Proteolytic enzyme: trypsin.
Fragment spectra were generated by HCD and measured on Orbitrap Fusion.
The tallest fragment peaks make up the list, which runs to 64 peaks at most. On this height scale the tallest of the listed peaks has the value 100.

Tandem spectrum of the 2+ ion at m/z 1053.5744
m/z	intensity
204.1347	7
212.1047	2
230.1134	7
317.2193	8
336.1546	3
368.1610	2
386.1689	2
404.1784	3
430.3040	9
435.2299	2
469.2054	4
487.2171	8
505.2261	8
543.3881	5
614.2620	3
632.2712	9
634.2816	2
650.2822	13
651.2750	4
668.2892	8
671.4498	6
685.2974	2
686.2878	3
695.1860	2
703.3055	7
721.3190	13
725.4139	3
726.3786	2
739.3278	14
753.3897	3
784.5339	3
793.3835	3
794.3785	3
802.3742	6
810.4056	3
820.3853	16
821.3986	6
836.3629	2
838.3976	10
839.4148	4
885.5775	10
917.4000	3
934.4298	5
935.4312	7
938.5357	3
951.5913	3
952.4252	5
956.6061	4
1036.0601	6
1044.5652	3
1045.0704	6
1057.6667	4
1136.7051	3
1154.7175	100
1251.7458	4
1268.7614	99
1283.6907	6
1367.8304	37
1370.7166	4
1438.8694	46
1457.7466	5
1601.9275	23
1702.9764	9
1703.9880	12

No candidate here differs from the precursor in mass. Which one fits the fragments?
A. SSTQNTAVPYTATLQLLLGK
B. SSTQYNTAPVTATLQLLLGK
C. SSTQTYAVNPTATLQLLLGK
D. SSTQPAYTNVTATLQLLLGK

Answer: C
b and y ions with a match: 11 for A, 11 for B, 19 for C and 12 for D.

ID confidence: very high, 99%
Peak labels:
| m/z | ion |
|---|---|
| 204.1347 | y2+ |
| 212.1047 | internal-NP |
| 230.1134 | internal-TQ |
| 317.2193 | y3+ |
| 336.1546 | internal-TYA |
| 386.1689 | b4-H2O+ |
| 404.1784 | b4+ |
| 430.3040 | y4+ |
| 487.2171 | b5-H2O+ |
| 505.2261 | b5+ |
| 543.3881 | y5+ |
| 650.2822 | b6-H2O+ |
| 668.2892 | b6+ |
| 671.4498 | y6+ |
| 721.3190 | b7-H2O+ |
| 739.3278 | b7+ |
| 784.5339 | y7+ |
| 810.4056 | a8+ |
| 820.3853 | b8-H2O+ |
| 838.3976 | b8+ |
| 885.5775 | y8+ |
| 934.4298 | b9-H2O+ |
| 1044.5652 | precursor-H2O++ |
| 1045.0704 | precursor-NH3++ |
| 1057.6667 | y10+ |
| 1136.7051 | y11-H2O+ |
| 1154.7175 | y11+ |
| 1268.7614 | y12+ |
| 1367.8304 | y13+ |
| 1438.8694 | y14+ |
| 1601.9275 | y15+ |
| 1702.9764 | y16+ |
| 1703.9880 | y16+ M+1 |